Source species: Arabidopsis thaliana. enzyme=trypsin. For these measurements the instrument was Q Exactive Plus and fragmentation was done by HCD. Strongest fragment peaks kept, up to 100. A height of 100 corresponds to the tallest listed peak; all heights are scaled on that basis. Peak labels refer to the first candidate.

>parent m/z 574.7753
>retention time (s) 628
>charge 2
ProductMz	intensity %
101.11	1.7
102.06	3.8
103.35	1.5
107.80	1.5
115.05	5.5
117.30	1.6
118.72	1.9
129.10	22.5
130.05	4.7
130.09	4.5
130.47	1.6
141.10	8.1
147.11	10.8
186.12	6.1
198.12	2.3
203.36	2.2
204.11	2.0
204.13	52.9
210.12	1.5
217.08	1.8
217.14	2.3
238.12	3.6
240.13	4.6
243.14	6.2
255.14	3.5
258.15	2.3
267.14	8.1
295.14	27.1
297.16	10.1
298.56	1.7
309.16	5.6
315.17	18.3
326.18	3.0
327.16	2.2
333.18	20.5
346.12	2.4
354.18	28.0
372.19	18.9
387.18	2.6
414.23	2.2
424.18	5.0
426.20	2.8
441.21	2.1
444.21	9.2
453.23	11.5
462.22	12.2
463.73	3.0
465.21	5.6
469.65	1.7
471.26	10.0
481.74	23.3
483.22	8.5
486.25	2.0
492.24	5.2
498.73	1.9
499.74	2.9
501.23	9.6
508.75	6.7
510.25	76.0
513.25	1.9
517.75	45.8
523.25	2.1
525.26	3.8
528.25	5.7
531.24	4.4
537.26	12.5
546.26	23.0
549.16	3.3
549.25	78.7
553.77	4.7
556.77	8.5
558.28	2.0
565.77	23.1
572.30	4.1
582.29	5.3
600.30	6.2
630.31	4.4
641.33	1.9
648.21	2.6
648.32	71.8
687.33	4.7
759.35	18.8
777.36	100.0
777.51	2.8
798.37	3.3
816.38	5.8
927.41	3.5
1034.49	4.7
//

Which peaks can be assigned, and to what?
777.36,y7
549.25,y5
510.25,y8²⁺
648.32,y6
204.13,y2
354.18,b2-H2O
565.77,p-H2O²⁺
129.10,y1-H2O
333.18,y3
372.19,b2
759.35,y7-H2O
315.17,y3-H2O
462.22,y4
147.11,y1
471.26,internal K[+114.0429]EV
501.23,b3
444.21,y4-H2O
483.22,b3-H2O
600.30,b4
186.12,y2-H2O
816.38,b6
582.29,b4-H2O
687.33,b5
130.05,b1
130.09,y1-NH3
630.31,y6-H2O
531.24,y5-H2O
572.30,a4
102.06,a1
927.41,b7-H2O
798.37,b6-H2O
346.12,internal SEE
217.08,internal SE
101.11,immonium K

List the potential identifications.
[+42.0106]-SK[+114.0429]EVSEEGK
Reliability: 99%
Other possibilities: none

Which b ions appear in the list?
b1, b2, b3, b4, b5 and b6.

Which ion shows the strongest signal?
m/z 777.36 represents y7, namely the last 7 residues (EVSEEGK), charge 1+.

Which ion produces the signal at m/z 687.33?
For m/z 687.33, the assignment is b5: the first 5 residues (SKEVS), charge 1+.

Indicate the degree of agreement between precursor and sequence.
We calculate m/z 574.7751, so the error is +0.3 ppm.